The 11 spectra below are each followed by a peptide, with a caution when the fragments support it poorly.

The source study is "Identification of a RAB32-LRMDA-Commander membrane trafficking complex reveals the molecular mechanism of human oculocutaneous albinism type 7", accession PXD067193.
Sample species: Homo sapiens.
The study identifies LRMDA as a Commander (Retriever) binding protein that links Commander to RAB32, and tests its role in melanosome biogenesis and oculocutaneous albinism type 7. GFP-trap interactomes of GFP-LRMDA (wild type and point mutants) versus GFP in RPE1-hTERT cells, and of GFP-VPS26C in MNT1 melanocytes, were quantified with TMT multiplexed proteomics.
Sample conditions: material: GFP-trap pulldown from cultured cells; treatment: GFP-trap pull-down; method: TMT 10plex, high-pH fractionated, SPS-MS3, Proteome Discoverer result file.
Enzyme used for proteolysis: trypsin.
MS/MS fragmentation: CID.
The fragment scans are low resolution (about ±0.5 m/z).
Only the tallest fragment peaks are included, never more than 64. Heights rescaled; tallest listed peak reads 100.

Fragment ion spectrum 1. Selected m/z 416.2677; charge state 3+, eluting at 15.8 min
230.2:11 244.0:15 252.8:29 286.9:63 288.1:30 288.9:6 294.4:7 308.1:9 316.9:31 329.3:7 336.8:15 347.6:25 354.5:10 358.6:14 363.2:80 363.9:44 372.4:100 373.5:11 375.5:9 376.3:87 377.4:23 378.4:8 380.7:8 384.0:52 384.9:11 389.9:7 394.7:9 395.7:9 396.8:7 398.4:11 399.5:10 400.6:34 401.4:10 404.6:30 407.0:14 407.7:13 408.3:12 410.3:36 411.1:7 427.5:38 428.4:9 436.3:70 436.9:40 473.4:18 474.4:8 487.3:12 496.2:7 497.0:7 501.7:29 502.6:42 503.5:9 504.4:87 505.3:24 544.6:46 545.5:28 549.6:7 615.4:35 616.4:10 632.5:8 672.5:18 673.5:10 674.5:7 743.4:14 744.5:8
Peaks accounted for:
m/z 376.3: y1
m/z 504.4: y2
m/z 632.5: y4
m/z 316.9: y4++
m/z 615.4: b4
m/z 672.5: b5
m/z 336.8: b5++
m/z 743.4: b6
m/z 372.4: b6++
m/z 436.3: b7++
m/z 487.3: y2-NH3
m/z 410.3: precursor-H2O+++
m/z 377.4: y1 13C
m/z 505.3: y2 13C
m/z 616.4: b4 13C
m/z 673.5: b5 13C
m/z 744.5: b6 13C
ID: K[+229.1629]GSLGAQK[+229.1629]
Chance of being right: 0.65
Lower-ranked matches: -

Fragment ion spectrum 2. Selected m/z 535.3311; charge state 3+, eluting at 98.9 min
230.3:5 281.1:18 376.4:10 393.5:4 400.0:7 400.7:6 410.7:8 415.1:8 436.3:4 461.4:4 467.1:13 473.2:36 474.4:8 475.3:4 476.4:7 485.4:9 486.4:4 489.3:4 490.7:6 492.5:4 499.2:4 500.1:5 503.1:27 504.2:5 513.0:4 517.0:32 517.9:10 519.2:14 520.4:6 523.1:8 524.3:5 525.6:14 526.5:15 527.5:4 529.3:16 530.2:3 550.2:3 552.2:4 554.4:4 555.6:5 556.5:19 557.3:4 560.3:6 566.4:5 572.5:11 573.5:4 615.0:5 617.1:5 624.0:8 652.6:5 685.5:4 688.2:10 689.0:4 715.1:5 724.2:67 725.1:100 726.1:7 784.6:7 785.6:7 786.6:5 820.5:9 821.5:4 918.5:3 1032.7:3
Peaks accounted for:
m/z 376.4: y1
m/z 473.2: y2
m/z 572.5: y3
m/z 820.5: y5
m/z 410.7: y5++
m/z 652.6: y10++
m/z 485.4: b3
m/z 685.5: b5
m/z 784.6: b6
m/z 566.4: b9++
m/z 615.0: b10++
m/z 517.0: y7++ or b8++
m/z 474.4: y2 13C
m/z 573.5: y3 13C
m/z 821.5: y5 13C
ID: [+229.1629]-AAISLVPEVPK[+229.1629] + a sodium ion in place of a proton (+21.982 Da) (site open)
Chance of being right: 0.90
Lower-ranked matches: -

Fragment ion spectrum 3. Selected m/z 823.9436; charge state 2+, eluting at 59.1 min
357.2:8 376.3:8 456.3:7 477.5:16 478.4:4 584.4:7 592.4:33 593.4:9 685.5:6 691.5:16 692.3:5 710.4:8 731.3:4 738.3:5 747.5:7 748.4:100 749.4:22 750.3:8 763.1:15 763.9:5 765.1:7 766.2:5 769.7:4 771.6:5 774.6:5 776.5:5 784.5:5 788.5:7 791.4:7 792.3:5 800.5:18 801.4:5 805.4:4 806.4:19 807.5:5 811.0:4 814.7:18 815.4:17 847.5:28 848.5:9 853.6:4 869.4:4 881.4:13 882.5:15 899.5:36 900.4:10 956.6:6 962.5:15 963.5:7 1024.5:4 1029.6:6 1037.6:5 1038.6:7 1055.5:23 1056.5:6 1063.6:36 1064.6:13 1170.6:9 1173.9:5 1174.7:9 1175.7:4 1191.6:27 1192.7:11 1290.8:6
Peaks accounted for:
m/z 376.3: y1
m/z 477.5: y2
m/z 592.4: y3
m/z 691.5: y4
m/z 748.4: y5
m/z 847.5: y6
m/z 962.5: y7
m/z 1063.6: y8
m/z 1191.6: y9
m/z 1290.8: y10
m/z 710.4: y11++
m/z 357.2: b3
m/z 456.3: b4
m/z 584.4: b5
m/z 800.5: b7
m/z 899.5: b8
m/z 956.6: b9
m/z 1055.5: b10
m/z 1170.6: b11
m/z 881.4: b8-H2O
m/z 882.5: b8-NH3
m/z 1037.6: b10-H2O
m/z 1038.6: b10-NH3
m/z 478.4: y2 13C
m/z 593.4: y3 13C
m/z 749.4: y5 13C
m/z 801.4: b7 13C
m/z 848.5: y6 13C
m/z 900.4: b8 13C
m/z 963.5: y7 13C
m/z 1056.5: b10 13C
m/z 1064.6: y8 13C
m/z 1192.7: y9 13C
ID: INEVQTDVGVDTK[+229.1629]
Chance of being right: 0.99
Lower-ranked matches: -

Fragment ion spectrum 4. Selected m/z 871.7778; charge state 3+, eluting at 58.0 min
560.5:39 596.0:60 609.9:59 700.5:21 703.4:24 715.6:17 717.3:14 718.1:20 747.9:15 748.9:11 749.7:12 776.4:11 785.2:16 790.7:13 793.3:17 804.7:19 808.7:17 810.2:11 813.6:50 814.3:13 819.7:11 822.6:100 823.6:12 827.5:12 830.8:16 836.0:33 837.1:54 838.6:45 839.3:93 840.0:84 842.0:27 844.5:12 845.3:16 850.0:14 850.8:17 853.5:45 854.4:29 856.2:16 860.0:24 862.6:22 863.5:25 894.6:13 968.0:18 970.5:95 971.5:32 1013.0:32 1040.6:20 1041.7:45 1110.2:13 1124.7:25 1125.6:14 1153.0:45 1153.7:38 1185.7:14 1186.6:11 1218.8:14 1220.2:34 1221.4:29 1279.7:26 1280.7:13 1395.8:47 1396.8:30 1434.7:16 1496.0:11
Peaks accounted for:
m/z 776.4: y6
m/z 970.5: y8
m/z 1185.7: y10
m/z 1395.8: y12
m/z 747.9: y13++
m/z 700.5: b5
m/z 894.6: b7
m/z 560.5: b9++
m/z 1218.8: b10
m/z 609.9: b10++
m/z 822.6: b14++
m/z 1041.7: b18++
m/z 1220.2: b21++
m/z 1153.7: b20-H2O++
m/z 971.5: y8 13C
m/z 1186.6: y10 13C
m/z 1396.8: y12 13C
ID: [+229.1629]-GR[+14.0157]GGEHGPQVPLSQPPEDELDR
Chance of being right: 0.30
Lower-ranked matches: -

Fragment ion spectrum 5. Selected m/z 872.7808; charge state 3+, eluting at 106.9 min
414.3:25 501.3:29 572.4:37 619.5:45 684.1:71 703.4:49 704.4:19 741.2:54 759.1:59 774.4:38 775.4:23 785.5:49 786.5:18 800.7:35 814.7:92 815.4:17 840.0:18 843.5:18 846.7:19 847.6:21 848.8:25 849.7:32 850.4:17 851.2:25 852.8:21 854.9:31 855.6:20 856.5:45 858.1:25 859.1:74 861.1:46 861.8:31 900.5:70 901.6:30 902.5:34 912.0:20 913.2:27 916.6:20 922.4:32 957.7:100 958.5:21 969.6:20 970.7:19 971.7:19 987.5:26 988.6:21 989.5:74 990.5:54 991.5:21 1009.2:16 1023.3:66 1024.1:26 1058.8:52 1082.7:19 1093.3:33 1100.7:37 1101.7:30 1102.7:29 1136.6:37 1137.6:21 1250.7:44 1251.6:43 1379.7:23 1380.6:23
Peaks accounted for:
m/z 414.3: y4
m/z 501.3: y5
m/z 572.4: y6
m/z 703.4: y7
m/z 774.4: y8
m/z 902.5: y9
m/z 989.5: y10
m/z 1136.6: y11
m/z 1250.7: y12
m/z 1379.7: y13
m/z 759.1: y14++
m/z 815.4: y15++
m/z 859.1: y16++
m/z 916.6: y17++
m/z 785.5: b5
m/z 900.5: b6
m/z 987.5: b7
m/z 1100.7: b8
m/z 619.5: b9++
m/z 684.1: b10++
m/z 741.2: b11++
m/z 814.7: b12++
m/z 858.1: b13++
m/z 922.4: b14++
m/z 957.7: b15++
m/z 1023.3: b16++
m/z 1058.8: b17++
m/z 969.6: b7-H2O
m/z 1082.7: b8-H2O
m/z 913.2: b14-H2O++
m/z 704.4: y7 13C
m/z 775.4: y8 13C
m/z 786.5: b5 13C
m/z 901.6: b6 13C
m/z 988.6: b7 13C
m/z 990.5: y10 13C
m/z 1101.7: b8 13C
m/z 1137.6: y11 13C
m/z 1251.6: y12 13C
m/z 1380.6: y13 13C
ID: [+229.1629]-EISLLN[+0.9840]SIHENFSQAMASPAAR
Chance of being right: 0.98
Lower-ranked matches: -

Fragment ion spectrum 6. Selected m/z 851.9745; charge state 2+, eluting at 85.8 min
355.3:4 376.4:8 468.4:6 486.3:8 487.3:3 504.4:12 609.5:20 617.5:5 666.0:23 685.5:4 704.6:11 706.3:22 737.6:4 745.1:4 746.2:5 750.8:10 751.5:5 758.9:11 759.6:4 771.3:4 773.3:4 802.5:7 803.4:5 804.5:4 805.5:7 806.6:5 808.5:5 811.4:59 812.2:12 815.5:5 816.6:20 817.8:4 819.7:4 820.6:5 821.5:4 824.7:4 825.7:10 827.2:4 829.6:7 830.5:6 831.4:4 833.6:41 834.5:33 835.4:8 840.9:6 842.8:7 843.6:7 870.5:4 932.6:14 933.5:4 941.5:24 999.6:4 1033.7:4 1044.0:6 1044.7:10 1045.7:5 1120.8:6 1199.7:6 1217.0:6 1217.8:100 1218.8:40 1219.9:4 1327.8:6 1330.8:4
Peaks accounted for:
m/z 376.4: y1
m/z 504.4: y2
m/z 617.5: y3
m/z 704.6: y4
m/z 833.6: y5
m/z 932.6: y6
m/z 1033.7: y7
m/z 1120.8: y8
m/z 1217.8: y9
m/z 609.5: y9++
m/z 1330.8: y10
m/z 666.0: y10++
m/z 758.9: y12++
m/z 808.5: y13++
m/z 486.3: b5
m/z 870.5: b9
m/z 999.6: b10
m/z 1199.7: b12
m/z 1327.8: b13
m/z 815.5: y5-H2O
m/z 816.6: y5-NH3
m/z 355.3: b4-H2O
m/z 468.4: b5-H2O
m/z 817.8: y5-NH3 13C
m/z 933.5: y6 13C
m/z 1218.8: y9 13C
ID: SVGELPSTVESLQK[+229.1629]
Chance of being right: 0.99
Lower-ranked matches: -

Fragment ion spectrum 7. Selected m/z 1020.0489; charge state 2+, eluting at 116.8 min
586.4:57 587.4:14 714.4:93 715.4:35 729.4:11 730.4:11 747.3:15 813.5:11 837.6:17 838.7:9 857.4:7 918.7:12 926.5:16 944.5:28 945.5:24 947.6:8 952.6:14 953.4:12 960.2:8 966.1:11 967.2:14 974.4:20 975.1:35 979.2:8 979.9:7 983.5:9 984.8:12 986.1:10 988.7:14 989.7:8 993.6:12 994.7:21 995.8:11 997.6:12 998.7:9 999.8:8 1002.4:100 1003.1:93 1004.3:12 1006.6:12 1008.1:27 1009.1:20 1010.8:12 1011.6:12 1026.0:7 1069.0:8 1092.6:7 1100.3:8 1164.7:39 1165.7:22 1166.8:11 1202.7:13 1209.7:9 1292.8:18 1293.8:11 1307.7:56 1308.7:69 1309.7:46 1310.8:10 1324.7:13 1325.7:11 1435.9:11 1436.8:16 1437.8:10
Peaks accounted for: nothing assigned
ID: not identified

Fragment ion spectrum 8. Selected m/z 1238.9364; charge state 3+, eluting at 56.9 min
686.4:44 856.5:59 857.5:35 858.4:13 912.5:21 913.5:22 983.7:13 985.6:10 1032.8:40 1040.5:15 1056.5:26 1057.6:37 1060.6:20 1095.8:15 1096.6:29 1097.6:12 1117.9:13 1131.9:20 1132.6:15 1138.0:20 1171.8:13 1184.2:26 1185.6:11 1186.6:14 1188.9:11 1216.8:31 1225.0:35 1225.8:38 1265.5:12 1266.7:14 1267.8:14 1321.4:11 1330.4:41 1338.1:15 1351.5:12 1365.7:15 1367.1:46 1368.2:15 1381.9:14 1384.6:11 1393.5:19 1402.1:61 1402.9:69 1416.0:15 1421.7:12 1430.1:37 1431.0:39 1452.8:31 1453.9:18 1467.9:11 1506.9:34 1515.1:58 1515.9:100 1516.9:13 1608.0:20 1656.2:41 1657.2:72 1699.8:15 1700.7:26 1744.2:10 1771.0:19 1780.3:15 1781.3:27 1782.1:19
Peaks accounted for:
m/z 856.5: y9
m/z 985.6: y10
m/z 1056.5: y11
m/z 1185.6: y12
m/z 1452.8: y15
m/z 1225.0: y25++
m/z 1338.1: y27++
m/z 1367.1: y28++
m/z 1402.1: y29++
m/z 1515.1: y31++
m/z 1608.0: y33++
m/z 1656.2: y34++
m/z 1699.8: y35++
m/z 686.4: b5
m/z 912.5: b7
m/z 983.7: b8
m/z 1040.5: b9
m/z 1266.7: b11
m/z 1330.4: b25++
m/z 1365.7: b26++
m/z 1430.1: b27++
m/z 1771.0: b35++
m/z 1171.8: b22-H2O++
m/z 1321.4: b25-H2O++
m/z 1096.6: y22++ or b20++
m/z 857.5: y9 13C
m/z 1453.9: y15 13C
ID: [+229.1629]-SSPGQPEAGPEGAQ[+0.9840]ERPSQAAPAVEAEGPGSSQAPR
Chance of being right: 0.50
Lower-ranked matches: [+229.1629]-SSPGQPEAGPEGAQERPSQ[+0.9840]AAPAVEAEGPGSSQAPR, 0.25

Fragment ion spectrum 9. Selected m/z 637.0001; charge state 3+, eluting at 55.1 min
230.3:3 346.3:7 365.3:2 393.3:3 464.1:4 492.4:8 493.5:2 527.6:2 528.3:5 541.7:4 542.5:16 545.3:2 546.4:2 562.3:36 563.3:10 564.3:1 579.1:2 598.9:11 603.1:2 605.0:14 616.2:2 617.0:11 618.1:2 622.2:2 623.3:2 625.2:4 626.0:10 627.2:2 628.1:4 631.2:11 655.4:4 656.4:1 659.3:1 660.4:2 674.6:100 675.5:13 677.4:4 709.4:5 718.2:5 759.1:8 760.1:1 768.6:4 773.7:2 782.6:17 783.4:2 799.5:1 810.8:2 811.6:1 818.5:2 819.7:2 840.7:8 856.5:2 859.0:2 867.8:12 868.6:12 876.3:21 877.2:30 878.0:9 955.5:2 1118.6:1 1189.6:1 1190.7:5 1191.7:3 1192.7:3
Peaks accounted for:
m/z 346.3: y3
m/z 562.3: y5
m/z 677.4: y6
m/z 546.4: y8++
m/z 628.1: y9++
m/z 759.1: y11++
m/z 393.3: b1
m/z 492.4: b2
m/z 655.4: b3
m/z 818.5: b4
m/z 617.0: b6++
m/z 674.6: b7++
m/z 718.2: b8++
m/z 782.6: b9++
m/z 867.8: b11++
m/z 545.3: y5-NH3
m/z 859.0: b11-H2O++
m/z 631.2: precursor-H2O+++
m/z 493.5: b2 13C
m/z 563.3: y5 13C
m/z 656.4: b3 13C
ID: [+229.1629]-YVYYGK[+229.1629]N[+0.9840]SEGNR
Chance of being right: 0.99
Lower-ranked matches: -

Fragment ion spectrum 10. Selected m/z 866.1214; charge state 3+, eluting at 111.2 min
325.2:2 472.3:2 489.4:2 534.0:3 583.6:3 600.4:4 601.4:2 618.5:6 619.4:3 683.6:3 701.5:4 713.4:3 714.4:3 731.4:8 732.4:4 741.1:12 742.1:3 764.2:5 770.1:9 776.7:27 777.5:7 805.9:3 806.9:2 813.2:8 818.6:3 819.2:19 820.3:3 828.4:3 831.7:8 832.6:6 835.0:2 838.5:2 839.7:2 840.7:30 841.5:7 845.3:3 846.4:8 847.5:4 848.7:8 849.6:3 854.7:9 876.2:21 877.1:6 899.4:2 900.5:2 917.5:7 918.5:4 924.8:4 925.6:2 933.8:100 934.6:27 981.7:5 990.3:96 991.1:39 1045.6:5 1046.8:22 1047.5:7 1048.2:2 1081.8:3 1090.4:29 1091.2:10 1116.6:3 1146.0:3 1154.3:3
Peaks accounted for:
m/z 489.4: y2
m/z 701.5: y4
m/z 838.5: y5
m/z 741.1: y11++
m/z 776.7: y12++
m/z 840.7: y13++
m/z 876.2: y14++
m/z 933.8: y15++
m/z 990.3: y16++
m/z 1046.8: y17++
m/z 1090.4: y18++
m/z 1154.3: y19++
m/z 770.1: y19+++
m/z 819.2: y20+++
m/z 618.5: b6
m/z 731.4: b7
m/z 846.4: b8
m/z 917.5: b9
m/z 1045.6: b10
m/z 1116.6: b11
m/z 600.4: b6-H2O
m/z 713.4: b7-H2O
m/z 714.4: b7-NH3
m/z 828.4: b8-H2O
m/z 601.4: b6-H2O 13C
m/z 619.4: b6 13C
m/z 732.4: b7 13C
m/z 847.5: b8 13C
m/z 918.5: b9 13C
ID: AAFQSLLDAQADEAVLDHPDLK[+229.1629]
Chance of being right: 0.99
Lower-ranked matches: -

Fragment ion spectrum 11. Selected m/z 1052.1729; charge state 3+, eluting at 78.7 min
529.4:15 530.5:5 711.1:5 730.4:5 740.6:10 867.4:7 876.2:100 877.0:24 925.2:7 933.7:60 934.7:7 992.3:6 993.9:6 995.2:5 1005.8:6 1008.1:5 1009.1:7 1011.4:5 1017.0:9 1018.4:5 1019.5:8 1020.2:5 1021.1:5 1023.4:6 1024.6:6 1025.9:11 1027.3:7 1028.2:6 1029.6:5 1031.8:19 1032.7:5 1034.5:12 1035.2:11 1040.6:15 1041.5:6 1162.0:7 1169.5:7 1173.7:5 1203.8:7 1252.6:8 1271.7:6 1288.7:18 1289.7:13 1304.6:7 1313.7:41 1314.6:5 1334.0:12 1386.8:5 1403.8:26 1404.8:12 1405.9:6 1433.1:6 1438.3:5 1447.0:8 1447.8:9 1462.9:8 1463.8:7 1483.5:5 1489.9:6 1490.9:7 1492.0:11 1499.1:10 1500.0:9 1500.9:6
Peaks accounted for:
m/z 1040.6: y9
m/z 1169.5: y10
m/z 740.6: y13++
m/z 876.2: y16++
m/z 933.7: y17++
m/z 529.4: b3
m/z 730.4: b5
m/z 1173.7: b9
m/z 1288.7: b10
m/z 1403.8: b11
m/z 1334.0: b23++
m/z 1447.0: b25++
m/z 1462.9: y13-NH3
m/z 1271.7: b10-NH3
m/z 1386.8: b11-NH3
m/z 530.5: b3 13C
m/z 1289.7: b10 13C
m/z 1404.8: b11 13C
m/z 1463.8: y13-NH3 13C
ID: [+229.1629]-ALDSNSLENDDLSAPGREPGHFNPESR picked at isotope +1
Chance of being right: 0.85
Lower-ranked matches: -